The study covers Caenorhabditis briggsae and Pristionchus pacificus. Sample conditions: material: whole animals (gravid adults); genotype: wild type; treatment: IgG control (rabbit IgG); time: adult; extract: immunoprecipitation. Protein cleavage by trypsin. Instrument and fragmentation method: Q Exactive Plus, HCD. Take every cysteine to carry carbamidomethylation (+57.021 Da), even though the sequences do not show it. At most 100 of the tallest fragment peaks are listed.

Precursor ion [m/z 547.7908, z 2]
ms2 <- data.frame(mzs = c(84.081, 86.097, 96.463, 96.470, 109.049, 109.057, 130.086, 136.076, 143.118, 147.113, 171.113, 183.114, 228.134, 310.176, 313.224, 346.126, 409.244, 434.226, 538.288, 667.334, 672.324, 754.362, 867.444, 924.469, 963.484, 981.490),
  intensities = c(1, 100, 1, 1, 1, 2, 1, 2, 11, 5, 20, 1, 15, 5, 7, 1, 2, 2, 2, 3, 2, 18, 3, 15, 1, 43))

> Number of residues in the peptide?
It has 10 residues.

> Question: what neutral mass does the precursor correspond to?
1093.567 Da, calculated as (m/z − 1.00728) × 2.

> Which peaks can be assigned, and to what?
147.113 y1 +K
310.176 y2 +Y
409.244 y3 +V
538.288 y4 +E
667.334 y5 +E
754.362 y6 +S
867.444 y7 +L
434.226 y7^2
924.469 y8 +G
981.490 y9 +G
171.113 b2 +IG
228.134 b3 +G
130.086 y1-NH3
963.484 y9-H2O
143.118 a2
346.126 SEE internal
84.081 imm. K-NH3
86.097 imm. L/I
136.076 imm. Y

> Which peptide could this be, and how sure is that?
IGGLSEEVYK (confidence 99%)